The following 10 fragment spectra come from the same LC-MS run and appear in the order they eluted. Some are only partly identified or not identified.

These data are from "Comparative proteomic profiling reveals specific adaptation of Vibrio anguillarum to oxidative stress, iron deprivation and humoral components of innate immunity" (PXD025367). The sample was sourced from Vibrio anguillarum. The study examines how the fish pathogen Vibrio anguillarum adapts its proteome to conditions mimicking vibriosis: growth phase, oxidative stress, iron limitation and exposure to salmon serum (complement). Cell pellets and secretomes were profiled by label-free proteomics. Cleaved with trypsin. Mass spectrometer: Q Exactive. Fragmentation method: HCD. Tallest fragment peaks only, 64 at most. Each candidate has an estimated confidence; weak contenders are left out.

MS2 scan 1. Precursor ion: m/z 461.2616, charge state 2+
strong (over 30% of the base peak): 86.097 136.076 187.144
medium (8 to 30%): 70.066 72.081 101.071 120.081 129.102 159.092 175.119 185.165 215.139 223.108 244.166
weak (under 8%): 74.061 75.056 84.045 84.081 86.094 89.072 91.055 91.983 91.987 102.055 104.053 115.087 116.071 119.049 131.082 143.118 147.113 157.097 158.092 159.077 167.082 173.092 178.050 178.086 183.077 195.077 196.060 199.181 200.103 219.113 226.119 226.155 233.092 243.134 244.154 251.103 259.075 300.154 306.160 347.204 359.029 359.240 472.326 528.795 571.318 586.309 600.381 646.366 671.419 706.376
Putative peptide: YSAQLALR [0.75]
Labelled peaks: 136.076 -> imm. Y, 86.097 -> imm. L/I, 175.119 -> y1, 223.108 -> a2, 101.071 -> imm. Q, 251.103 -> b2, 233.092 -> b2-H2O, 158.092 -> y1-NH3, 84.045 -> imm. Q-NH3, 671.419 -> y6, 359.240 -> y3, 200.103 -> internal AQ, 472.326 -> y4, 131.082 -> internal SA-CO, 159.077 -> internal SA, 600.381 -> y5

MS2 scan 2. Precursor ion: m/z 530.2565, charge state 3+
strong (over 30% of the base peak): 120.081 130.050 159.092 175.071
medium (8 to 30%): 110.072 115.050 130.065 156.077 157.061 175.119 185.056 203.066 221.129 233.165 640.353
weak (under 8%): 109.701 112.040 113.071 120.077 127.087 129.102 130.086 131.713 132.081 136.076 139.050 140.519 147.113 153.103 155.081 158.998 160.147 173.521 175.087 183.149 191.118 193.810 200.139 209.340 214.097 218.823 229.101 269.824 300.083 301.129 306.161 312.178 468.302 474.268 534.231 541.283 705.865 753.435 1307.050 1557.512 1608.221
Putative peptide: DSDAFWNIVTQHR [0.85]
Labelled peaks: 120.081 -> imm. F, 159.092 -> imm. W, 175.071 -> a2, 175.119 -> y1, 185.056 -> b2-H2O, 110.072 -> imm. H, 203.066 -> b2, 640.353 -> y5, 541.283 -> y4, 753.435 -> y6, 300.083 -> b3-H2O, 301.129 -> internal WN, 312.178 -> y2

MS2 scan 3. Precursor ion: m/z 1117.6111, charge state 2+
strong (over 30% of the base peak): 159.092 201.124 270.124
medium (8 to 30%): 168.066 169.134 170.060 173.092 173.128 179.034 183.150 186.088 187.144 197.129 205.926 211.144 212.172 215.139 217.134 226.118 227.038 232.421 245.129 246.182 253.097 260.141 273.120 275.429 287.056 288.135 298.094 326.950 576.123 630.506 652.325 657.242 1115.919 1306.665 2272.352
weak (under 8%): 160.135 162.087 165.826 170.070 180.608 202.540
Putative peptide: unidentified

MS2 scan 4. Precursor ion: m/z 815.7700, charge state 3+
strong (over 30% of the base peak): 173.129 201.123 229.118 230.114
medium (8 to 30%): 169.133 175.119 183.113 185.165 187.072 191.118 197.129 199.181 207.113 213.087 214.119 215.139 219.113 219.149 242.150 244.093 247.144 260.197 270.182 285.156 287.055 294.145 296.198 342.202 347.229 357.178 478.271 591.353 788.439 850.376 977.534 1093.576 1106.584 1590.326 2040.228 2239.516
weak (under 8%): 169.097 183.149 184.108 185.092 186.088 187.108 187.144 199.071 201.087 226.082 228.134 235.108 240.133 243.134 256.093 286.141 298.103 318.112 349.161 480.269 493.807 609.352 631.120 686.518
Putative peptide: VPHNLNISFAFVEGESLLMSLK [0.90]
Labelled peaks: 478.271 -> y4, 977.534 -> y9, 347.229 -> y3, 1093.576 -> b10, 169.133 -> a2, 260.197 -> y2, 1106.584 -> y10, 197.129 -> b2, 788.439 -> b7, 591.353 -> y5, 480.269 -> y9-H2O++

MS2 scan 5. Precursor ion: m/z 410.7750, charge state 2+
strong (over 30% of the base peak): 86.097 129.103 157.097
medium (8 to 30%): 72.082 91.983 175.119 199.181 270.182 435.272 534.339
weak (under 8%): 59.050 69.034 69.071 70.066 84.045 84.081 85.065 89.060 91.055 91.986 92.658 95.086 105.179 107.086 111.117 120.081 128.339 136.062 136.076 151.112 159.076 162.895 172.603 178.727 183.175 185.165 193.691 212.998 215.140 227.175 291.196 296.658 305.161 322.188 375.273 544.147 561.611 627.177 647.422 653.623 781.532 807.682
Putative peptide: unknown

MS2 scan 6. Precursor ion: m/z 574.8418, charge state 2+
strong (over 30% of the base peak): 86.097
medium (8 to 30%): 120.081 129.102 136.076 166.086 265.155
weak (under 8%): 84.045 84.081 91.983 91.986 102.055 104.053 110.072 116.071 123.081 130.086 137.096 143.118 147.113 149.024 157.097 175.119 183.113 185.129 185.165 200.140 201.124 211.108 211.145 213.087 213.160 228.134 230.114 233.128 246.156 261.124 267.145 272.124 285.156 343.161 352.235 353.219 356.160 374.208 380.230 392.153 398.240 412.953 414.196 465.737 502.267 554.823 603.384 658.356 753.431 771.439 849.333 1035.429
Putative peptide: unassigned

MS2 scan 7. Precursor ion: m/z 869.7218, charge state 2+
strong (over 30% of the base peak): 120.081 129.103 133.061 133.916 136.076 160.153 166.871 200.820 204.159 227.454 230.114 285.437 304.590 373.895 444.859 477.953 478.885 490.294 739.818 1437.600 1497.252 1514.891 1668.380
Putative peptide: unassigned

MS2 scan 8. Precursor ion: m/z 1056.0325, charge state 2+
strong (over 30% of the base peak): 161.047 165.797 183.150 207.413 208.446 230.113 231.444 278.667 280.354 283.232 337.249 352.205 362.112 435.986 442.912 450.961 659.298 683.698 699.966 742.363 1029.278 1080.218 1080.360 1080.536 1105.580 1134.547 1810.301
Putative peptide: none found

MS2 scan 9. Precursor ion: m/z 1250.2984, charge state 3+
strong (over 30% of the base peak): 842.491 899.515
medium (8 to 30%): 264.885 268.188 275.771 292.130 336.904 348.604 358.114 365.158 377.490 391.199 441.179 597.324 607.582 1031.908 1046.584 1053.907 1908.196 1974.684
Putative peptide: AGYFVGPTLIDYVSPEMTVYQEEIFGPVLC[Carbamidomethyl]VVR [0.60]
Labelled peaks: 899.515 -> y8, 842.491 -> y7, 1046.584 -> y9, 391.199 -> internal VYQ, 292.130 -> b3

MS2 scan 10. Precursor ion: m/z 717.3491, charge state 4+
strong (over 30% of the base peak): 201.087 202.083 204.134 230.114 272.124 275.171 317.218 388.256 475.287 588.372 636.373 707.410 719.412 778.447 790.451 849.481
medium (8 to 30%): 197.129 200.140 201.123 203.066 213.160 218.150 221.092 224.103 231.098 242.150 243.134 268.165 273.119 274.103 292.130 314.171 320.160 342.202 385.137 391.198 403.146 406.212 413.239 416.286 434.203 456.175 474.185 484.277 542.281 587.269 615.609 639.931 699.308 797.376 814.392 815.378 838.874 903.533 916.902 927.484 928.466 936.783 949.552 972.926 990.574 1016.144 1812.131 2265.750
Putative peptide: none found